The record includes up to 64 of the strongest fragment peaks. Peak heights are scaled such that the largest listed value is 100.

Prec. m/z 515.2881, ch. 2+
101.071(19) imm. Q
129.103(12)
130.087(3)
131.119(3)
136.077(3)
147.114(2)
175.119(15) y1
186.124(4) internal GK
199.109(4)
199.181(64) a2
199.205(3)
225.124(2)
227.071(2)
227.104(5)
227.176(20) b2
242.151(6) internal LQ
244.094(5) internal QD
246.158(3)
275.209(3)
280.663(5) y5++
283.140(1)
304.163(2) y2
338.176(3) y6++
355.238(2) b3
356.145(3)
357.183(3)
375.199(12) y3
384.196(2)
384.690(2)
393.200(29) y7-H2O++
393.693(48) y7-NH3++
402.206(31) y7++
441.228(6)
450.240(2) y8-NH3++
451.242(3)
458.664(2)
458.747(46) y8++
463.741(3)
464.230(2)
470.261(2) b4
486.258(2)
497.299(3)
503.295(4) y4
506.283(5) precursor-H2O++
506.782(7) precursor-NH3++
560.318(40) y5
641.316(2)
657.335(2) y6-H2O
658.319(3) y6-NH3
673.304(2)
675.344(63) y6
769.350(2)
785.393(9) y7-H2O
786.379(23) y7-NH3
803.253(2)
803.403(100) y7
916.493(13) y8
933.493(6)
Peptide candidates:
#1 LLQDGKAER (99%)
PTMs: none
Monoisotopic mass: 1028.5615 Da
Precursor mass error: +0.2 ppm
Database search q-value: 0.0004
Protein: Cyclic nucleotide-binding domain-containing protein (SAMN02745219_00165, A0A1M6AJ54)
Neutral mass: 1028.562 Da
Order not fixed by the main ion series: none

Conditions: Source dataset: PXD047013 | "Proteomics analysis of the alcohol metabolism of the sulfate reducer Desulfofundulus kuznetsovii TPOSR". The biological source of the sample is Desulfofundulus sp. TPOSR. Experimental condition: strain: TPOSR (DSM 110707); genome: GCF_011393055.1; material: cells; treatment: lactate (20 mM) as electron donor; time: mid-exponential phase. For digestion, trypsin was used. The instrument in this experiment was Orbitrap Exploris 480; ions were fragmented by HCD.